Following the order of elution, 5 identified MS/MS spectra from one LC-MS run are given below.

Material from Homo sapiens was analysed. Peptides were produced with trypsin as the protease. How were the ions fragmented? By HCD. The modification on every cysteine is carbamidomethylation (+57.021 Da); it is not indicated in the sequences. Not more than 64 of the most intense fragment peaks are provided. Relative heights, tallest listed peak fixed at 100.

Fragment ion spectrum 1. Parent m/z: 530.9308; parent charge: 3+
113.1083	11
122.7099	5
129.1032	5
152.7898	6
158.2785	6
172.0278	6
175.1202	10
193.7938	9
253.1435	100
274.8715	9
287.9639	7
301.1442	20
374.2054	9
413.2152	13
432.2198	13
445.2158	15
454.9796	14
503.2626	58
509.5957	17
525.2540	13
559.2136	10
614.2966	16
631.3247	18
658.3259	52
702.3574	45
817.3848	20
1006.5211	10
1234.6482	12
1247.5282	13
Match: M[Oxidation]KDRQVDAQAQER (confidence 0.99)
Annotation: y1 (175.1202); y3 (432.2198); y4 (503.2626); y5 (631.3247); y6 (702.3574); y7 (817.3848); y11^2 (658.3259); b7^2 (445.2158); y5-NH3 (614.2966); parent-CH4SO^3 (509.5957); parent-NH3^3 (525.2540)

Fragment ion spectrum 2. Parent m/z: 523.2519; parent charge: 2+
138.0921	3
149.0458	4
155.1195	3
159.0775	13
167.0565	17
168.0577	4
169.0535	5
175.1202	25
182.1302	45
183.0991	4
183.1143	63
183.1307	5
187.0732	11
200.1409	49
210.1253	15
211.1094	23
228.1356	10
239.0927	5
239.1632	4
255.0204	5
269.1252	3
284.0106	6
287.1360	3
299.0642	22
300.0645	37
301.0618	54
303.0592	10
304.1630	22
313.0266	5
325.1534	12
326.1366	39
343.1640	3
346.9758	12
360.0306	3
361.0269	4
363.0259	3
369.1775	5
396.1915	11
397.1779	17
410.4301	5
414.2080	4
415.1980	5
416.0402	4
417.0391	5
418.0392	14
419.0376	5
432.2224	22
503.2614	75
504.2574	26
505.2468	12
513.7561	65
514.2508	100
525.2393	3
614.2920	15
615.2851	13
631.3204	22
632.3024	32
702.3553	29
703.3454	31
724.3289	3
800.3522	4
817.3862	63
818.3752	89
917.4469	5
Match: QVDAQ[Deamidated]AQER (confidence 0.95)
Annotation: y1 (175.1202); y2 (304.1630); y3 (432.2224); y4 (503.2614); y5 (632.3024); y6 (703.3454); y7 (818.3752); y8 (917.4469); b2 (228.1356); b3 (343.1640); y2-NH3 (287.1360); y3-H2O (414.2080); y3-NH3 (415.1980); y5-H2O (614.2920); y5-NH3 (615.2851); y7-H2O (800.3522); b2-H2O (210.1253); b2-NH3 (211.1094); b3-H2O (325.1534); b3-NH3 (326.1366); b4-H2O (396.1915); b4-NH3 (397.1779); b5-H2O (525.2393); b7-H2O (724.3289); a2 (200.1409); parent-H2O^2 (514.2508); DA-CO internal (159.0775); DA internal (187.0732)

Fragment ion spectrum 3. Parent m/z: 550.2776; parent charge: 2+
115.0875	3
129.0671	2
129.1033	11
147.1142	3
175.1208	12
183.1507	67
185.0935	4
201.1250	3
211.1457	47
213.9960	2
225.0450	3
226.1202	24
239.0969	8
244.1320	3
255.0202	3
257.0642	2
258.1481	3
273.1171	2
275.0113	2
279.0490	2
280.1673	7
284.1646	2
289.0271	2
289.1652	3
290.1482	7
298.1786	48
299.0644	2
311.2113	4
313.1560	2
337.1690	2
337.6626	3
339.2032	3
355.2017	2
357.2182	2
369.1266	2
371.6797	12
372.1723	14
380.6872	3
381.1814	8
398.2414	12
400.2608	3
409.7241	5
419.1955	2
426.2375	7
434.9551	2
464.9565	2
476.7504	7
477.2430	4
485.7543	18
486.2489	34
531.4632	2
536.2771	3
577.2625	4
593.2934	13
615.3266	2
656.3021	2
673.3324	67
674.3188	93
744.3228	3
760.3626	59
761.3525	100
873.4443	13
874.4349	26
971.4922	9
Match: GAPLSPSAEN[Deamidated]R (confidence 0.99)
Annotation: y1 (175.1208); y2 (290.1482); y3 (419.1955); y5 (577.2625); y6 (674.3188); y6^2 (337.6626); y7 (761.3525); y7^2 (381.1814); y8 (874.4349); y9 (971.4922); y9^2 (486.2489); b2 (129.0671); b3 (226.1202); b4 (339.2032); b5 (426.2375); y2-NH3 (273.1171); y6-H2O (656.3021); y7-NH3 (744.3228); y7-H2O^2 (372.1723); y9-H2O^2 (477.2430); a4 (311.2113); a5 (398.2414); PL-CO internal (183.1507); SP internal (185.0935); LS internal (201.1250); PL internal (211.1457); PLS-H2O internal (280.1673); PLS internal (298.1786)

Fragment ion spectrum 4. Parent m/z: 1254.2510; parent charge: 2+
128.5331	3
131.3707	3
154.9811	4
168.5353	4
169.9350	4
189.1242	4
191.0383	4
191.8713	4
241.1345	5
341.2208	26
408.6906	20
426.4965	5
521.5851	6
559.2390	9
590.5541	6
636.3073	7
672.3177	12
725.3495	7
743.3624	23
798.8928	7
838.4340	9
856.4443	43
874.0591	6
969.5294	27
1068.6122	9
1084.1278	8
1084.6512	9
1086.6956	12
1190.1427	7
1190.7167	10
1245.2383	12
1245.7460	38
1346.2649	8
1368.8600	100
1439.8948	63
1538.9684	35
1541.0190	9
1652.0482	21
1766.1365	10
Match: DVGSAELALLVAPGKPRPGKPLPPK (confidence 0.90)
Annotation: y3 (341.2208); y10 (1086.6956); y13 (1368.8600); y14 (1439.8948); y15 (1538.9684); y16 (1652.0482); b6 (559.2390); b7 (672.3177); b8 (743.3624); b9 (856.4443); b10 (969.5294); b11 (1068.6122); b22^2 (1084.1278); b8-H2O (725.3495); b9-H2O (838.4340); parent-H2O^2 (1245.2383); parent-NH3^2 (1245.7460)

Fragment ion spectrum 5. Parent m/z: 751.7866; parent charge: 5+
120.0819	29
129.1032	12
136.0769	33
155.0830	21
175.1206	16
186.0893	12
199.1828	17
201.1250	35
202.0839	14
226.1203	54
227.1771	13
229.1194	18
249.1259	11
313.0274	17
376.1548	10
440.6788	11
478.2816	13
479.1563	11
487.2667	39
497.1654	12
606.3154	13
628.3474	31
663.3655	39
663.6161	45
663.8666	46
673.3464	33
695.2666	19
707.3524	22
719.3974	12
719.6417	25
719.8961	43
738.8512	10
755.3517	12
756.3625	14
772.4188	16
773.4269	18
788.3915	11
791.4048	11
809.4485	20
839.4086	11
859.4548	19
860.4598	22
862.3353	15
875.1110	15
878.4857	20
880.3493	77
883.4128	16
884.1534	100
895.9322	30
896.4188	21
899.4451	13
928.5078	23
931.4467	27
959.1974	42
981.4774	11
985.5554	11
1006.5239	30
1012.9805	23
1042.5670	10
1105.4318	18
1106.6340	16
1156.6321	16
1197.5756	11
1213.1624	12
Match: EHDDPTGQPGAPQLTQNIPRGPAGSKVFSVWPSGAR (confidence 0.90)
Annotation: y1 (175.1206); y5 (487.2667); y6 (673.3464); y7 (772.4188); y8 (859.4548); y9 (1006.5239); y15^2 (773.4269); y18^2 (928.5078); y22^2 (1156.6321); y23^2 (1213.1624); y25^3 (884.1534); y28^3 (959.1974); b4 (497.1654); b6 (695.2666); b8 (880.3493); b8^2 (440.6788); b4-H2O (479.1563); b8-H2O (862.3353); PGA internal (226.1203); imm. F (120.0819)